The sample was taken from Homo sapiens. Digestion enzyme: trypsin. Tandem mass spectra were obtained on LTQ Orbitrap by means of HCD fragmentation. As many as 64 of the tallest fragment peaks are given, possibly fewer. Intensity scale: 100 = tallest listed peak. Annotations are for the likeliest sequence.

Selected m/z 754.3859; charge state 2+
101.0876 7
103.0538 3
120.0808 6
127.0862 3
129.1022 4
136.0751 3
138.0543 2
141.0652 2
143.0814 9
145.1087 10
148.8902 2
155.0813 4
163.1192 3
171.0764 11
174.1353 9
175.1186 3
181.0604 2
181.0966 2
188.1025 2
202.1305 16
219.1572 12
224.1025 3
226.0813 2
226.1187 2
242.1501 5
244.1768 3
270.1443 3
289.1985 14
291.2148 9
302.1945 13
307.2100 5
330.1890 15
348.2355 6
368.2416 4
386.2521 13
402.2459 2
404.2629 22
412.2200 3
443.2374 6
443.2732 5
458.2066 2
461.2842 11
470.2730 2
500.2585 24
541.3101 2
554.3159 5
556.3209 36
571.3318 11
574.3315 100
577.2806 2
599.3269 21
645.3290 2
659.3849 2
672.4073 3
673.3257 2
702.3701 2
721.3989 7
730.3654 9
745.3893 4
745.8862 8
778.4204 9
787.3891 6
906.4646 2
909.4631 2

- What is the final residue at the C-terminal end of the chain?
  The residue is lysine (K).

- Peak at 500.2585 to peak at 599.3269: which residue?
  The residue matching the gap of 99.0684 is valine (V), residue mass 99.0684.

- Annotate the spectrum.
  y1 +K[iTRAQ4plex] (291.2148), y2 +P[Oxidation] (404.2629), y3 +G (461.2842), y4 +P[Oxidation] (574.3315), y5 +F (721.3989), y6 +G (778.4204), y7 +M (909.4631), b1 +[iTRAQ4plex]-G (202.1305), b2 +Q (330.1890), b3 +P[Oxidation] (443.2374), b4 +G (500.2585), b5 +V (599.3269), b6 +M (730.3654), b7 +G (787.3891), y2-H2O (386.2521), y3-H2O (443.2732), y4-H2O (556.3209), a1 (174.1353), a2 (302.1945), a5 (571.3318), a6 (702.3701), p-H2O^2+ (745.3893), p-NH3^2+ (745.8862), P[Oxidation]G-CO internal (143.0814), P[Oxidation]G internal (171.0764), P[Oxidation]GV internal (270.1443), P[Oxidation]GVMG internal (458.2066), imm. F (120.0808), tag ion (145.1087)

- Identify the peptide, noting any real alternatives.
  [iTRAQ4plex]-GQP[Oxidation]GVMGFP[Oxidation]GP[Oxidation]K[iTRAQ4plex] (prob. 90%)

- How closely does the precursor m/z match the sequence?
  The calculated m/z comes out at 754.3945, for an error of -11.4 ppm.

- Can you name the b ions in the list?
  b1, b2, b3, b4, b5, b6 and b7.